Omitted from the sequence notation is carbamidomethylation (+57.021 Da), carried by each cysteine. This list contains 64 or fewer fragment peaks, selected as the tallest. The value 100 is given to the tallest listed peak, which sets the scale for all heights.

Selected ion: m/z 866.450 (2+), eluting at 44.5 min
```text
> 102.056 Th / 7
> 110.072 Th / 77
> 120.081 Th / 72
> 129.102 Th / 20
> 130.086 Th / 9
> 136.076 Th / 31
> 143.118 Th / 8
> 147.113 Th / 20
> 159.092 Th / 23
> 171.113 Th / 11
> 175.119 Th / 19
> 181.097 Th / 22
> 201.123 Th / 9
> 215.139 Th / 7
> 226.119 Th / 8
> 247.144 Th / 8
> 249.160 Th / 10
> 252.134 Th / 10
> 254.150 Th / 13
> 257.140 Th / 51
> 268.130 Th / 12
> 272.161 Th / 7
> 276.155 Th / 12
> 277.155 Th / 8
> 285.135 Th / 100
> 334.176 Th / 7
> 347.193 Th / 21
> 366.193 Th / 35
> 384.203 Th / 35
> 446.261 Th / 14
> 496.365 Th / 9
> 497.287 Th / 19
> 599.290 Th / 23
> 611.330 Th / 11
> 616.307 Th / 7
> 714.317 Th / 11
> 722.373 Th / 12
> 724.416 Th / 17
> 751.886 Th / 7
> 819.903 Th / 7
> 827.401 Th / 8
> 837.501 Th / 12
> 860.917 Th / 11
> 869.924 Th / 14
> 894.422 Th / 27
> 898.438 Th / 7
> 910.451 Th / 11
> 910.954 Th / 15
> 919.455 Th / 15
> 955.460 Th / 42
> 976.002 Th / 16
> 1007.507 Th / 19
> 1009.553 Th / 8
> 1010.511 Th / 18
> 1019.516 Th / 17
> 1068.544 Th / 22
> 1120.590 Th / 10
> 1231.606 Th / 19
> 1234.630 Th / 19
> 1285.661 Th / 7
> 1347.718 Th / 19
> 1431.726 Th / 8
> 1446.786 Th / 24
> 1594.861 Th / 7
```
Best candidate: HFVINLIGDFEVAEK at M+1, probability 90%
PTMs: none | Chemical formula: C81H123N19O23 | Monoisotopic mass: 1729.9039 Da | Share of listed intensity explained: 59% | Source protein: Apolipoprotein B-100 (APOB, P04114) | Species: Homo sapiens | Stretches of unproven order: H1-F2, G8-D9, F10-E11
Assignments: 102.056 is imm(E); 110.072 is imm(H); 120.081 is imm(F); 129.102 is y1-H2O; 130.086 is y1-NH3; 143.118 is int. IG-CO; 147.113 is y1; 171.113 is int. IG; 247.144 is int. FV; 257.140 is a2; 276.155 is y2; 285.135 is b2; 347.193 is y3; 366.193 is b3-H2O; 384.203 is b3; 446.261 is y4; 497.287 is b4; 611.330 is b5; 722.373 is y6; 724.416 is b6; 837.501 is b7; 894.422 is y8; 1007.507 is y9; 1009.553 is b9; 1120.590 is y10; 1234.630 is y11; 1285.661 is b11; 1347.718 is y12; 1446.786 is y13

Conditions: The sample is from Homo sapiens. Sample details: material: blood plasma. The protein sample was treated with trypsin for digestion. Fragmented using HCD.